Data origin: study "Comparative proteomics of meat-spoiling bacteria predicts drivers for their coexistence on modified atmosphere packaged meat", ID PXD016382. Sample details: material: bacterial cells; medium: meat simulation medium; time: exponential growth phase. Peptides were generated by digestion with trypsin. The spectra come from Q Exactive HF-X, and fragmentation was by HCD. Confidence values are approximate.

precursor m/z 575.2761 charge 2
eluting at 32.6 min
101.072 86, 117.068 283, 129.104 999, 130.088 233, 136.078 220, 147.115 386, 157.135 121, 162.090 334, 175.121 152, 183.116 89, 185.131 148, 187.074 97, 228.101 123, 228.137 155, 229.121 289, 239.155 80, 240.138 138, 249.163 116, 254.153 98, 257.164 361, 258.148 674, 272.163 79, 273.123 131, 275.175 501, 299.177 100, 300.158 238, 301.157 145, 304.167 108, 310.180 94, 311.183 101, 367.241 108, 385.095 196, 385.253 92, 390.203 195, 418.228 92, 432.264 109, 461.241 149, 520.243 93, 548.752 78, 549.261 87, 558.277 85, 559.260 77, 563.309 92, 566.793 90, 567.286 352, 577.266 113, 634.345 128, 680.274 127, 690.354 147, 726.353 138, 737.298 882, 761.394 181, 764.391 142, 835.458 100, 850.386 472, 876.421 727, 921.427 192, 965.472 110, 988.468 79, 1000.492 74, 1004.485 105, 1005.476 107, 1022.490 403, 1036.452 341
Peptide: LN[+0.9840]ALGC[+57.0215]SEER
Confidence: 90%
Not ruled out: none close
Formula: C45H76N14O19S
Theoretical neutral mass: 1148.5132 Da
Precursor error: +21.3 ppm
Intensity explained: 23%
Bonds covered: 8 of 9
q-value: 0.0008
From protein: Uncharacterized protein (RAK27_10650, A0AAW9K620)
Protein positions: 84-93
Precursor neutral mass: 1148.538 Da
Residues the ladder does not order: S7-E8
Peak assignments:
175.121: y1
229.121: b2
272.163: a3
300.158: b3
304.167: y2
520.243: y4
680.274: y5
737.298: y6
850.386: y7
921.427: y8
1036.452: y9